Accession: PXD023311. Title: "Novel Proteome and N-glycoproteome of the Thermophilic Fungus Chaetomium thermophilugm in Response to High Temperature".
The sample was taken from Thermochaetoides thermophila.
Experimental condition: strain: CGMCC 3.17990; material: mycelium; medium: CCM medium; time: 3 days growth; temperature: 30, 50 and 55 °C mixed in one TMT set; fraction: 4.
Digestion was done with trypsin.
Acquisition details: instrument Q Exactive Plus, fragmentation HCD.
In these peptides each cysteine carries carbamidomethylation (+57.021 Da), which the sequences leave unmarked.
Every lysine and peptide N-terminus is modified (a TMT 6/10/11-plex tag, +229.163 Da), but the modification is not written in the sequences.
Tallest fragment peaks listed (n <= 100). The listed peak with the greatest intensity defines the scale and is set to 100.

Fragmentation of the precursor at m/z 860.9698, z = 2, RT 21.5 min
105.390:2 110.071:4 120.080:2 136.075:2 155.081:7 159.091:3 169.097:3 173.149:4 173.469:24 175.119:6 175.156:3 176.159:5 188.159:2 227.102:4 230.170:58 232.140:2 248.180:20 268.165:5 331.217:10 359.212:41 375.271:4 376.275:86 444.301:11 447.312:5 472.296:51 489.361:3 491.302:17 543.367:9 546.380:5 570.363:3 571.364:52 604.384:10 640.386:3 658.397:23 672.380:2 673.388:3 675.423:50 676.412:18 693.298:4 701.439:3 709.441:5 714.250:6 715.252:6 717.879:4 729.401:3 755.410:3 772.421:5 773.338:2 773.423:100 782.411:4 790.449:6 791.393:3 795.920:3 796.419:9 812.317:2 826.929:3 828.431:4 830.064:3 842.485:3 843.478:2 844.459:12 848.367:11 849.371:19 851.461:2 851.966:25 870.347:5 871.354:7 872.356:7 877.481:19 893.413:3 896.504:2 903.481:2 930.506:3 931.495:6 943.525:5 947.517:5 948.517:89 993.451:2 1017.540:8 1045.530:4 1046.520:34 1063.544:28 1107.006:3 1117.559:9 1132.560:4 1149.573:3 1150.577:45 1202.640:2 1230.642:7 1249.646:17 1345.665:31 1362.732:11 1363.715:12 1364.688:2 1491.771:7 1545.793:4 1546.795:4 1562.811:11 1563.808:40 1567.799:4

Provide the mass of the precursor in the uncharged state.
1719.925 Da, from (m/z − 1.00728) × 2.

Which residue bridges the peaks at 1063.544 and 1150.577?
A residue mass of 87.032, that of serine (S), matches the observed gap of 87.033.

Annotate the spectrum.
{"whole tag": 230.170, "a1+": 331.217, "b1+": 359.212, "y1+": 376.275, "a2+": 444.301, "b2+": 472.296, "y2+": 491.302, "a3+": 543.367, "b3+": 571.364, "y3+": 604.384, "b4-H2O+": 640.386, "b4+": 658.397, "y4+": 675.423, "b5-H2O+": 755.410, "b5+": 773.423, "y5+": 790.449, "b6+": 844.459, "prec-H2O++": 851.966, "y6+": 877.481, "y7-H2O+": 930.506, "b7+": 931.495, "y7+": 948.517, "y8-H2O+": 1045.530, "b8+": 1046.520, "y8+": 1063.544, "b9+": 1117.559, "y9-H2O+": 1132.560, "y9+": 1150.577, "a10+": 1202.640, "b10+": 1230.642, "y10+": 1249.646, "b11+": 1345.665, "y11+": 1362.732}

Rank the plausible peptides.
ELVSN(+0.98)ASDALDK [secure, 99%]

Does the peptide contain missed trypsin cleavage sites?
There are none.

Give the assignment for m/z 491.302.
Peak at m/z 491.302, assigned y2+: the last 2 residues (DK), charge 1+.